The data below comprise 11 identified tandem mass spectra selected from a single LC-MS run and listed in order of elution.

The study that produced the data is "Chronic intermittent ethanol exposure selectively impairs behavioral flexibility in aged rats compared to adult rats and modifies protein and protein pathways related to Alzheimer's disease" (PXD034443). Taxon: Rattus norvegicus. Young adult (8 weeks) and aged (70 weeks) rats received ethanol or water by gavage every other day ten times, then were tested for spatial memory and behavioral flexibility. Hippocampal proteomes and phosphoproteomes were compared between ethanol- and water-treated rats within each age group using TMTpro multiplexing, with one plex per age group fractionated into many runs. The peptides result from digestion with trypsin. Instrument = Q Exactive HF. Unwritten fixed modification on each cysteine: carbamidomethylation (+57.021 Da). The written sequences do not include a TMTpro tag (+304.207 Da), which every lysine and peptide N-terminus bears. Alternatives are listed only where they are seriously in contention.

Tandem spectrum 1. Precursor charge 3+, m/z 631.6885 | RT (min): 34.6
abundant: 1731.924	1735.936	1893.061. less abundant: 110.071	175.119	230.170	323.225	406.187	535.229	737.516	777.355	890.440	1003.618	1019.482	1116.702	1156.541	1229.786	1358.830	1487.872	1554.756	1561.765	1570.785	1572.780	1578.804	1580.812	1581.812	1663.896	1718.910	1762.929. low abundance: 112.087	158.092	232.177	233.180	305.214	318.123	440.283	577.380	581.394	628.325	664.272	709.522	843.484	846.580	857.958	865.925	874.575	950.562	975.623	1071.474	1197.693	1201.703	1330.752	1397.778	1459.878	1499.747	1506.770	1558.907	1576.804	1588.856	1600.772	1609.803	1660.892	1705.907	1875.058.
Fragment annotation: [(175.119, "y1"), (406.187, "y3"), (535.229, "y4"), (664.272, "y5"), (777.355, "y6"), (890.440, "y7"), (1019.482, "y8"), (1156.541, "y9"), (737.516, "b1"), (874.575, "b2"), (1003.618, "b3"), (1116.702, "b4"), (1229.786, "b5"), (1358.830, "b6"), (1487.872, "b7"), (1558.907, "b8"), (158.092, "y1-NH3"), (318.123, "y2-NH3"), (709.522, "a1"), (846.580, "a2"), (975.623, "a3"), (1459.878, "a7"), (1893.061, "precursor"), (110.071, "Imm-H"), (112.087, "Imm-R-NH3"), (305.214, "cleaved tag")]
ID: KHELLEEACR, probability 99%
Formula: C69[13C]14H139N19[15N]4O24S
Precursor mass error: +0.1 ppm
Share of listed intensity explained: 39%
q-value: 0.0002
Precursor neutral mass: 1892.044 Da
Residues whose order the peaks leave open: none

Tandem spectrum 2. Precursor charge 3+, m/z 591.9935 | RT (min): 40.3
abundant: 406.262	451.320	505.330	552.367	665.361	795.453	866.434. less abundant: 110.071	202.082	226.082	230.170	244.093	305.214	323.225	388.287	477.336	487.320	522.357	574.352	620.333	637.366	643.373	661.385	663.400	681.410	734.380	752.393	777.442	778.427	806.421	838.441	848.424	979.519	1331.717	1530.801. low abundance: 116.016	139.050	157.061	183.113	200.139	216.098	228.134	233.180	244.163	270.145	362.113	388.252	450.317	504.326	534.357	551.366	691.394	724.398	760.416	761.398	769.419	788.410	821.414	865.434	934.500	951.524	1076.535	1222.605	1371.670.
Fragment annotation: [(451.320, "y1"), (552.367, "y2"), (681.410, "y3"), (795.453, "y4"), (406.262, "b1"), (505.330, "b2"), (665.361, "b3"), (752.393, "b4"), (866.434, "b5"), (979.519, "b6"), (1222.605, "b8"), (534.357, "y2-H2O"), (663.400, "y3-H2O"), (777.442, "y4-H2O"), (778.427, "y4-NH3"), (487.320, "b2-H2O"), (734.380, "b4-H2O"), (848.424, "b5-H2O"), (1076.535, "b7-NH3"), (477.336, "a2"), (637.366, "a3"), (724.398, "a4"), (838.441, "a5"), (951.524, "a6"), (200.139, "internal NI-CO"), (202.082, "internal SN"), (216.098, "internal NE-CO"), (226.082, "internal NE-H2O"), (228.134, "internal NI"), (244.093, "internal NE"), (362.113, "internal CSN"), (305.214, "cleaved tag")]
ID: TVCSNINETK, probability 99%
Formula: C62[13C]14H130N16[15N]4O25S
Precursor mass error: -0.1 ppm
Share of listed intensity explained: 79%
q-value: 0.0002
Precursor neutral mass: 1772.959 Da
Residues whose order the peaks leave open: none

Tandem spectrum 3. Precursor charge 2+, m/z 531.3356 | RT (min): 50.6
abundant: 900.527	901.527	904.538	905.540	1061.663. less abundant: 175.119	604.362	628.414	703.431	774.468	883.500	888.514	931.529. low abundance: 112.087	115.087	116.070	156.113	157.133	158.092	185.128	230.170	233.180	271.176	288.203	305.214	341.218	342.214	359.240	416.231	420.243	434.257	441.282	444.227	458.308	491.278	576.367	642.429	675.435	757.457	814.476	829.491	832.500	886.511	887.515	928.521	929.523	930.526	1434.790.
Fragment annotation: [(175.119, "y1"), (288.203, "y2"), (359.240, "y3"), (458.308, "y4"), (628.414, "y6"), (434.257, "b1"), (491.278, "b2"), (604.362, "b3"), (703.431, "b4"), (774.468, "b5"), (158.092, "y1-NH3"), (271.176, "y2-NH3"), (342.214, "y3-NH3"), (441.282, "y4-NH3"), (576.367, "a3"), (675.435, "a4"), (1061.663, "precursor"), (341.218, "internal GIVA"), (112.087, "Imm-R-NH3"), (305.214, "cleaved tag")]
ID: EGIVALR, probability 99%
Formula: C41[13C]7H85N11[15N]2O13
Precursor mass error: +0.1 ppm
Share of listed intensity explained: 43%
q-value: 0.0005
Protein match: T-complex protein 1 subunit zeta (Cct6a, F7ELS2)
Protein's organism: Rattus norvegicus
Precursor neutral mass: 1060.657 Da
Residues whose order the peaks leave open: none

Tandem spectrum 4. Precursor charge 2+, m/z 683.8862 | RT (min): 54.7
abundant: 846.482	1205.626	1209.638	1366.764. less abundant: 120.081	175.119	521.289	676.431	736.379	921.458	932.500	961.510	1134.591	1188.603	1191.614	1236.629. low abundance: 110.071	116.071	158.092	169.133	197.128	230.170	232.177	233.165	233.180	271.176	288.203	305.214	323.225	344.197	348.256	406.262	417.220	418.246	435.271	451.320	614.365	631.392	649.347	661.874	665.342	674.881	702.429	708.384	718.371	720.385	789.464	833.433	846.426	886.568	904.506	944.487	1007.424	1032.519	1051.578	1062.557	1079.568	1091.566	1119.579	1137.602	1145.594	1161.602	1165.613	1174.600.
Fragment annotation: [(175.119, "y1"), (288.203, "y2"), (435.271, "y3"), (631.392, "y5"), (702.429, "y6"), (789.464, "y7"), (846.482, "y8"), (961.510, "y9"), (406.262, "b1"), (521.289, "b2"), (665.342, "b4"), (736.379, "b5"), (833.433, "b6"), (932.500, "b7"), (1079.568, "b8"), (158.092, "y1-NH3"), (271.176, "y2-NH3"), (418.246, "y3-NH3"), (614.365, "y5-NH3"), (944.487, "y9-NH3"), (718.371, "b5-H2O"), (708.384, "a5"), (904.506, "a7"), (1051.578, "a8"), (674.881, "precursor-H2O++"), (1366.764, "precursor"), (344.197, "internal PVF"), (120.081, "Imm-F"), (305.214, "cleaved tag")]
ID: TDGSAPVFIR, probability 99%
Formula: C55[13C]7H100N14[15N]2O18
Precursor mass error: +0.1 ppm
Share of listed intensity explained: 46%
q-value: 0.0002
Protein match: Acyl-CoA synthetase family member 3 (Acsf3, D3ZUX7)
Protein's organism: Rattus norvegicus
Precursor neutral mass: 1365.758 Da
Residues whose order the peaks leave open: none

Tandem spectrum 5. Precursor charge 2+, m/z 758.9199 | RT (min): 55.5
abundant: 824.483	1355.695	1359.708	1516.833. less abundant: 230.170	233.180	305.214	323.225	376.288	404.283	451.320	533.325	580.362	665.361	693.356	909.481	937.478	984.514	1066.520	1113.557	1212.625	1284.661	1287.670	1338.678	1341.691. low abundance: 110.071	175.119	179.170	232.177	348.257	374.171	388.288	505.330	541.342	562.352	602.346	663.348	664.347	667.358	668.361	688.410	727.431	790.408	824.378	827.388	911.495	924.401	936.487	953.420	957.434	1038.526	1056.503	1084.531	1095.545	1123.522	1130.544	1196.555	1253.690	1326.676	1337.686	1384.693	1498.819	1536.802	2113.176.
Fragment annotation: [(451.320, "y1"), (580.362, "y2"), (727.431, "y3"), (824.483, "y4"), (984.514, "y5"), (1113.557, "y6"), (404.283, "b1"), (533.325, "b2"), (693.356, "b3"), (790.408, "b4"), (937.478, "b5"), (1066.520, "b6"), (562.352, "y2-H2O"), (1095.545, "y6-H2O"), (376.288, "a1"), (505.330, "a2"), (665.361, "a3"), (909.481, "a5"), (1038.526, "a6"), (1516.833, "precursor"), (374.171, "internal PFE"), (305.214, "cleaved tag")]
ID: VECPFEK, probability 99%
Formula: C56[13C]14H111N11[15N]4O19S
Precursor mass error: +0.0 ppm
Share of listed intensity explained: 56%
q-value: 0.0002
Protein match: RasGEF domain family, member 1A (Rasgef1a, A0ABK0LHK1)
Protein's organism: Rattus norvegicus
Precursor neutral mass: 1515.825 Da
Residues whose order the peaks leave open: none

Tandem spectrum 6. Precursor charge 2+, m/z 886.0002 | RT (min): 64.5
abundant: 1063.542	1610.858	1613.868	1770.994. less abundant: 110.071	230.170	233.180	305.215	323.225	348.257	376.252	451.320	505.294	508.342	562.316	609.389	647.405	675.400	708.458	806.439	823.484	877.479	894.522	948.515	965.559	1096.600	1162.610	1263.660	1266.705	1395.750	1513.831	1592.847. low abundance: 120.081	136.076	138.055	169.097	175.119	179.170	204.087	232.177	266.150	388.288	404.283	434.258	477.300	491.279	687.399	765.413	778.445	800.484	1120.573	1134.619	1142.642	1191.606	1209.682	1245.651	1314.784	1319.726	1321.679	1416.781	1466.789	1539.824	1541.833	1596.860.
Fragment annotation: [(451.320, "y1"), (508.342, "y2"), (609.389, "y3"), (708.458, "y4"), (823.484, "y5"), (894.522, "y6"), (965.559, "y7"), (1096.600, "y8"), (1209.682, "y9"), (1266.705, "y10"), (1395.750, "y11"), (376.252, "b1"), (505.294, "b2"), (562.316, "b3"), (675.400, "b4"), (806.439, "b5"), (877.479, "b6"), (948.515, "b7"), (1063.542, "b8"), (1162.610, "b9"), (1263.660, "b10"), (1245.651, "b10-H2O"), (348.257, "a1"), (477.300, "a2"), (647.405, "a4"), (778.445, "a5"), (1134.619, "a9"), (1770.994, "precursor"), (305.215, "cleaved tag")]
ID: AEGLMAADVTGK, probability 99%
Formula: C64[13C]14H133N15[15N]4O24S
Precursor mass error: +0.9 ppm
Share of listed intensity explained: 65%
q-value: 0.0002
Protein match: Multiple C2 and transmembrane domain-containing protein 1 (Mctp1, D4ABL6)
Protein's organism: Rattus norvegicus
Precursor neutral mass: 1769.986 Da
Residues whose order the peaks leave open: none

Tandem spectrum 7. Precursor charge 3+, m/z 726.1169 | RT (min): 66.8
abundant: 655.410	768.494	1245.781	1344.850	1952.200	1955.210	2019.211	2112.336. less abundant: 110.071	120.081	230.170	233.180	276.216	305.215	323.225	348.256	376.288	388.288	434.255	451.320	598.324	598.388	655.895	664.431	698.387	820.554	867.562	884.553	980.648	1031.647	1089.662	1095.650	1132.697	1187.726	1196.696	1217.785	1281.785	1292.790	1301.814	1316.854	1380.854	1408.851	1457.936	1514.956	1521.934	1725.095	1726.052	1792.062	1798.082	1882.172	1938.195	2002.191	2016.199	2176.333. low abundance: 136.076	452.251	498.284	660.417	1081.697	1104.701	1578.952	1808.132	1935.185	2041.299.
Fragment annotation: [(451.320, "y1"), (598.388, "y2"), (655.410, "y3"), (768.494, "y4"), (867.562, "y5"), (980.648, "y6"), (1081.697, "y7"), (1292.790, "y9"), (1725.095, "y10"), (452.251, "b1"), (884.553, "b2"), (1095.650, "b4"), (1196.696, "b5"), (1408.851, "b7"), (1521.934, "b8"), (1578.952, "b9"), (820.554, "b2-CH4SO"), (1031.647, "b4-CH4SO"), (1132.697, "b5-CH4SO"), (1245.781, "b6-CH4SO"), (1344.850, "b7-CH4SO"), (1457.936, "b8-CH4SO"), (1514.956, "b9-CH4SO"), (1380.854, "a7"), (2176.333, "precursor"), (120.081, "Imm-F"), (305.215, "cleaved tag")]
ID: M(ox)KPNTLVLGFK, probability 99%
Formula: C82[13C]21H173N17[15N]6O24S
Precursor mass error: +0.8 ppm
Share of listed intensity explained: 49%
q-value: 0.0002
Precursor neutral mass: 2175.329 Da
Residues whose order the peaks leave open: P3-N4

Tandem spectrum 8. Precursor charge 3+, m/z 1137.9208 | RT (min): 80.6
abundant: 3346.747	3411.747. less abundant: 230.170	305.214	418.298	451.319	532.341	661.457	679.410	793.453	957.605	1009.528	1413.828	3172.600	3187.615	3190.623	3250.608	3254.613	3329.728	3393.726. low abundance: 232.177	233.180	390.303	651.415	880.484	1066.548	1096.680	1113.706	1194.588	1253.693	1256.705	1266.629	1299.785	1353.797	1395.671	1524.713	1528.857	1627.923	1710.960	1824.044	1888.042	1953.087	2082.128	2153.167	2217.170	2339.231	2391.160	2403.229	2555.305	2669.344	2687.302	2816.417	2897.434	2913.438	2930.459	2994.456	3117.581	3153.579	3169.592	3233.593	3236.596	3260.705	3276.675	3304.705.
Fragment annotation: [(451.319, "y1"), (661.457, "y3"), (957.605, "y6"), (1113.706, "y7"), (1299.785, "y8"), (1413.828, "y9"), (1528.857, "y10"), (1627.923, "y11"), (1888.042, "y13"), (2217.170, "y16"), (2403.229, "y18"), (2994.456, "y23"), (418.298, "b1"), (532.341, "b2"), (679.410, "b3"), (793.453, "b4"), (880.484, "b5"), (1009.528, "b6"), (1066.548, "b7"), (1266.629, "b9"), (1395.671, "b10"), (1524.713, "b11"), (1096.680, "y7-NH3"), (1710.960, "y12-CH4SO"), (1824.044, "y13-CH4SO"), (1953.087, "y14-CH4SO"), (2082.128, "y15-CH4SO"), (2153.167, "y16-CH4SO"), (2339.231, "y18-CH4SO"), (2555.305, "y20-CH4SO"), (2669.344, "y21-CH4SO"), (2816.417, "y22-CH4SO"), (2930.459, "y23-CH4SO"), (2391.160, "b18-CH4SO"), (2687.302, "b21-CH4SO"), (2897.434, "b23-CH4SO"), (390.303, "a1"), (651.415, "a3"), (3411.747, "precursor"), (305.214, "cleaved tag")]
ID: LNFNSEGEAEELM(ox)VDNWRPAQPLK, probability 99%
Formula: C138[13C]14H237N35[15N]4O47S
Precursor mass error: -0.6 ppm
Share of listed intensity explained: 52%
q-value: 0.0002
Protein match: Carbonic anhydrase 2 (Ca2, P27139)
Protein's organism: Rattus norvegicus
Precursor neutral mass: 3410.741 Da
Residues whose order the peaks leave open: L12-M13, P19-Q21, P22-L23

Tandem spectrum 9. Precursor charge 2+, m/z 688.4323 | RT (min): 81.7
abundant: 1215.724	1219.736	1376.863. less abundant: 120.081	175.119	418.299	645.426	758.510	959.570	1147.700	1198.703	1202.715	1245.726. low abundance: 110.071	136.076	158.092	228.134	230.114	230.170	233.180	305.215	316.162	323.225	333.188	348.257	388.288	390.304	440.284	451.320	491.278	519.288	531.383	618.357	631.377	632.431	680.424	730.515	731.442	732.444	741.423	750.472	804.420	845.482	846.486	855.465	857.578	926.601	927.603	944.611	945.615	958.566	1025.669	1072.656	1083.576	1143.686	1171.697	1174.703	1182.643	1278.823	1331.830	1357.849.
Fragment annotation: [(175.119, "y1"), (333.188, "y3"), (519.288, "y5"), (618.357, "y6"), (731.442, "y7"), (845.482, "y8"), (958.566, "y9"), (418.299, "b1"), (531.383, "b2"), (645.426, "b3"), (758.510, "b4"), (857.578, "b5"), (944.611, "b6"), (158.092, "y1-NH3"), (316.162, "y3-NH3"), (926.601, "b6-H2O"), (1025.669, "b7-H2O"), (390.304, "a1"), (730.515, "a4"), (305.215, "cleaved tag")]
ID: LLNIVSVTGR, probability 90%
Formula: C55[13C]7H111N15[15N]2O17
Precursor mass error: -1.4 ppm
Share of listed intensity explained: 14%
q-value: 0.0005
Protein match: Kinase D-interacting substrate of 220 kDa (Kidins220, Q9EQG6)
Protein's organism: Rattus norvegicus
Precursor neutral mass: 1374.850 Da
Residues whose order the peaks leave open: T8-G9

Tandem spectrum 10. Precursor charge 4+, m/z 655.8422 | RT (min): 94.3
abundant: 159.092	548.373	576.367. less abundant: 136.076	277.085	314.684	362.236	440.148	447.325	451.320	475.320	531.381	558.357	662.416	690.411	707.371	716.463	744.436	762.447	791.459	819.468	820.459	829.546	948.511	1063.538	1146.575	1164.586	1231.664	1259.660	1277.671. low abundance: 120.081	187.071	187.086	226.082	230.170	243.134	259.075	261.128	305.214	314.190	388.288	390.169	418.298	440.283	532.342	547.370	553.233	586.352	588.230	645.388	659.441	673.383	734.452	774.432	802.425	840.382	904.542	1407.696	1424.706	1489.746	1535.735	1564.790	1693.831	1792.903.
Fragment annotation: [(451.320, "y1"), (548.373, "y2"), (662.416, "y3"), (791.459, "y4"), (904.542, "y5"), (362.236, "b1"), (475.320, "b2"), (576.367, "b3"), (762.447, "b4"), (819.468, "b5"), (948.511, "b6"), (1063.538, "b7"), (1164.586, "b8"), (1277.671, "b9"), (1424.706, "b10"), (645.388, "y3-NH3"), (774.432, "y4-NH3"), (558.357, "b3-H2O"), (744.436, "b4-H2O"), (1146.575, "b8-H2O"), (1259.660, "b9-H2O"), (1489.746, "b11-CH4SO"), (1535.735, "b11-H2O"), (447.325, "a2"), (734.452, "a4"), (187.071, "internal GE"), (243.134, "internal LE"), (259.075, "internal M(ox)E-H2O"), (261.128, "internal LM(ox)"), (277.085, "internal M(ox)E"), (390.169, "internal LM(ox)E"), (440.148, "internal M(ox)EY"), (553.233, "internal LM(ox)EY"), (136.076, "Imm-Y"), (159.092, "Imm-W"), (305.214, "cleaved tag")]
ID: GITWGEDTLM(ox)EYLENPK, probability 99%
Formula: C105[13C]14H184N22[15N]4O37S
Precursor mass error: +0.4 ppm
Share of listed intensity explained: 76%
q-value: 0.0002
Precursor neutral mass: 2619.340 Da
Residues whose order the peaks leave open: E11-Y12

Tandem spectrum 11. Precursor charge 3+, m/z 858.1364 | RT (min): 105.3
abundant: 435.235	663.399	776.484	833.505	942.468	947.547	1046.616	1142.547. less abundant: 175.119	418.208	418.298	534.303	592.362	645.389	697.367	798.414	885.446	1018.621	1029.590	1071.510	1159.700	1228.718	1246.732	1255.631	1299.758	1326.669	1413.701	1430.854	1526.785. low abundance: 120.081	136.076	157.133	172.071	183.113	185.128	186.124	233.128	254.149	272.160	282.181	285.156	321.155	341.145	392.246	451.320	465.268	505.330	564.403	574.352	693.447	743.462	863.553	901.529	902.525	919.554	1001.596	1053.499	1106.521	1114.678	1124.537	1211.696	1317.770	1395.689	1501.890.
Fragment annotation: [(175.119, "y1"), (435.235, "y3"), (534.303, "y4"), (697.367, "y5"), (798.414, "y6"), (885.446, "y7"), (942.468, "y8"), (1071.510, "y9"), (1142.547, "y10"), (1255.631, "y11"), (1326.669, "y12"), (1413.701, "y13"), (1526.785, "y14"), (392.246, "b1"), (505.330, "b2"), (592.362, "b3"), (663.399, "b4"), (776.484, "b5"), (833.505, "b6"), (947.547, "b7"), (1046.616, "b8"), (1159.700, "b9"), (1246.732, "b10"), (1317.770, "b11"), (1430.854, "b12"), (1501.890, "b13"), (321.155, "y2-NH3"), (418.208, "y3-NH3"), (1053.499, "y9-H2O"), (1124.537, "y10-H2O"), (1395.689, "y13-H2O"), (574.352, "b3-H2O"), (645.389, "b4-H2O"), (1029.590, "b8-NH3"), (1228.718, "b10-H2O"), (1299.758, "b11-H2O"), (919.554, "a7"), (1018.621, "a8"), (157.133, "internal AL-CO"), (172.071, "internal GN"), (185.128, "internal AL"), (254.149, "internal LSA-H2O"), (272.160, "internal LSA"), (285.156, "internal LGN"), (136.076, "Imm-Y")]
ID: SLSALGNVISALAEGSTYVPYR, probability 99%
Formula: C109[13C]7H187N27[15N]2O36
Precursor mass error: +0.2 ppm
Share of listed intensity explained: 93%
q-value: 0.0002
Protein match: Kinesin-1 heavy chain (Kif5b, Q2PQA9)
Protein's organism: Rattus norvegicus
Precursor neutral mass: 2571.387 Da
Residues whose order the peaks leave open: P20-Y21